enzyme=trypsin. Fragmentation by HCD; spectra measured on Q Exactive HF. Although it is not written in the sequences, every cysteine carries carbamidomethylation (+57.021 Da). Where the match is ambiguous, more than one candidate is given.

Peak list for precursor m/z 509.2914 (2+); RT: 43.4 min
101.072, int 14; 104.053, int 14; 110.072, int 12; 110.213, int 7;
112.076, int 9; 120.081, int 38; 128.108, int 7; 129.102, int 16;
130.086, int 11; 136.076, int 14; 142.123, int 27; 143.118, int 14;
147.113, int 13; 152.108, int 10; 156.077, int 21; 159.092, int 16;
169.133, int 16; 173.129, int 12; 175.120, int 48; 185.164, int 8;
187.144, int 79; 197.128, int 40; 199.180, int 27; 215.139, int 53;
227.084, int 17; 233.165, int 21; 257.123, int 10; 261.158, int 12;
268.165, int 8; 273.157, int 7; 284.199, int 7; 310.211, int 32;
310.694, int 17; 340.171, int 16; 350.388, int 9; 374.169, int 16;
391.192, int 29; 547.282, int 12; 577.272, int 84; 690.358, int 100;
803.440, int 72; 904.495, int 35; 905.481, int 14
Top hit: LTILWSER (99%)
Modified residues: none
Molecular formula: C47H76N12O13
Error: +2.7 ppm
Bonds covered: 6 of 7
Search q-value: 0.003
Measured neutral mass: 1016.568 Da
Cleavage: one end was not made by the enzyme
Stretches of unproven order: S6-E7
Assignments: y1 at 175.120; y3 at 391.192; y4 at 577.272; y5 at 690.358; y6 at 803.440; y7 at 904.495; b2 at 215.139; y3-NH3 at 374.169; b2-H2O at 197.128; b3-H2O at 310.211; a2 at 187.144; imm(W) at 159.092